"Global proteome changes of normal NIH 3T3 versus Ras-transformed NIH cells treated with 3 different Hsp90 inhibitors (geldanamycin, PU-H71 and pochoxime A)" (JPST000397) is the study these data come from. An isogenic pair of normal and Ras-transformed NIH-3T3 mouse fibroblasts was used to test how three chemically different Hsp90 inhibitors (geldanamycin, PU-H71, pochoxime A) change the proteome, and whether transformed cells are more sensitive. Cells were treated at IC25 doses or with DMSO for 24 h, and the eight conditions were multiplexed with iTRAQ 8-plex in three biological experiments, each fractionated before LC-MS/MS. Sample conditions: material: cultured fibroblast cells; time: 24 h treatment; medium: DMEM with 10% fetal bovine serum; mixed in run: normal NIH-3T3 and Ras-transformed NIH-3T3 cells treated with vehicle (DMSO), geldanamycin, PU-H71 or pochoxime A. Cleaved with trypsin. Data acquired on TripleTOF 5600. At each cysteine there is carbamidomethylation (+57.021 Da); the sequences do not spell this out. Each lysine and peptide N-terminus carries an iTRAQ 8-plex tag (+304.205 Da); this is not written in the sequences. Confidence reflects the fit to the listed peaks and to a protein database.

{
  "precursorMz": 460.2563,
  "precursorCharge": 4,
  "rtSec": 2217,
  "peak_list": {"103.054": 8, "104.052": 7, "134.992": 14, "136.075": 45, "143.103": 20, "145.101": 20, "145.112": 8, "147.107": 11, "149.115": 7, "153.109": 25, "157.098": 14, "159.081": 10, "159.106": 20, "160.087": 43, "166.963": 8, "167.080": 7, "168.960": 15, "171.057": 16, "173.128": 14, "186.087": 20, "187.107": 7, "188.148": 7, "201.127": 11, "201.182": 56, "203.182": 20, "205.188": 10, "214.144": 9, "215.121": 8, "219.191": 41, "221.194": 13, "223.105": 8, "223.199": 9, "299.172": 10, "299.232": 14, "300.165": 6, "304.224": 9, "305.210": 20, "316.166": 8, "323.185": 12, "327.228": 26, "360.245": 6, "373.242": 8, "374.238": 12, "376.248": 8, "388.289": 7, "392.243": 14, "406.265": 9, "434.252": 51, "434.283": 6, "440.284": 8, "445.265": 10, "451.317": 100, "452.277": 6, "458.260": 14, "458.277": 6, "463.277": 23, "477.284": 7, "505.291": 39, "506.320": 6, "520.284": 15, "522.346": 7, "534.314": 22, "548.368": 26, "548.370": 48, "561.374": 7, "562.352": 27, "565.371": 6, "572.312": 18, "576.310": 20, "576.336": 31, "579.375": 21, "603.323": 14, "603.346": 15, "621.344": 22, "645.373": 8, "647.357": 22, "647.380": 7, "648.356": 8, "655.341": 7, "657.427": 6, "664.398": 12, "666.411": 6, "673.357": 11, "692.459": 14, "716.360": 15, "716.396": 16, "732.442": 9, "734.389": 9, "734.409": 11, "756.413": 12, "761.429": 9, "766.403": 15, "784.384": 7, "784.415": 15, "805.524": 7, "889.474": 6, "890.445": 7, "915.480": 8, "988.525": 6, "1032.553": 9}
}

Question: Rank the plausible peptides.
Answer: SAASYMLFDPK
Estimated confidence: 0.99

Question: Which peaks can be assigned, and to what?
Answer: y(1)+ at 451.317 | y(2)+ at 548.370 | b(1)+ at 392.243 | b(2)+ at 463.277 | b(3)+ at 534.314 | b(4)+ at 621.344 | b(5)+ at 784.415 | b(2)-H2O+ at 445.265 | b(4)-H2O+ at 603.346 | b(5)-H2O+ at 766.403 | a(3)+ at 506.320 | a(5)+ at 756.413 | imm M at 104.052 | imm Y at 136.075 | tag ion at 305.210

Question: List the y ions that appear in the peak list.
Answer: y1 and y2.

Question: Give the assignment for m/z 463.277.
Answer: The peak at m/z 463.277 comes from b(2)+, that is, the first 2 residues (SA), charge 1+.

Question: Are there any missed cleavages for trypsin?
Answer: Missed sites: 0.